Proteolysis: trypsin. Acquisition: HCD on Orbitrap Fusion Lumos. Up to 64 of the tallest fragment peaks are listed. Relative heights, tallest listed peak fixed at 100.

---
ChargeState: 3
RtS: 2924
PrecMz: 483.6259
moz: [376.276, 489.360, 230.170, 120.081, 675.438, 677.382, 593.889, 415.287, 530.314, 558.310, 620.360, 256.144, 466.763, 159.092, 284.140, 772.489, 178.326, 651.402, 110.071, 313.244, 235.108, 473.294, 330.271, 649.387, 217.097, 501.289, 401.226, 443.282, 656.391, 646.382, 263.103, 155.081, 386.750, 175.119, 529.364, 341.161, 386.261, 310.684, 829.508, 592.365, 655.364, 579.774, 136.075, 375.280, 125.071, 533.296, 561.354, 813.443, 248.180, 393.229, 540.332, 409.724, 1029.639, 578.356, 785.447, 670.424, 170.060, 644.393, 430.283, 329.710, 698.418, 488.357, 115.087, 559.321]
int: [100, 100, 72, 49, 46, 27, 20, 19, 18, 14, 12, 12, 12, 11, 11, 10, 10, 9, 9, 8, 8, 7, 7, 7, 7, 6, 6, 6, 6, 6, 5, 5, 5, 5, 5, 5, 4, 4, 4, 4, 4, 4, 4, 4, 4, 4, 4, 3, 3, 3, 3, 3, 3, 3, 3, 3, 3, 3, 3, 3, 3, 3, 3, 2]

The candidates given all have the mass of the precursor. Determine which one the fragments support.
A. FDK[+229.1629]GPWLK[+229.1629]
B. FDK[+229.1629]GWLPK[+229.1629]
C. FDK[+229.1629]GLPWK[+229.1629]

FDK[+229.1629]GPWLK[+229.1629], option A.

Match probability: 99%
Fragment annotation:
120.081,imm. F
155.081,internal GP
159.092,imm. W
230.170,cleaved tag
235.108,a2+
256.144,internal PW-CO
263.103,b2+
284.140,internal PW
310.684,b3++
329.710,y3-NH3++
341.161,internal GPW
376.276,y1+
386.750,y4++
415.287,internal K[+229.1629]G
473.294,internal DK[+229.1629]
489.360,y2+
530.314,internal DK[+229.1629]G
592.365,a3+
593.889,y6++
620.360,b3+
649.387,a4+
651.402,y7++
675.438,y3+
677.382,b4+
698.418,internal K[+229.1629]GPW
772.489,y4+
829.508,y5+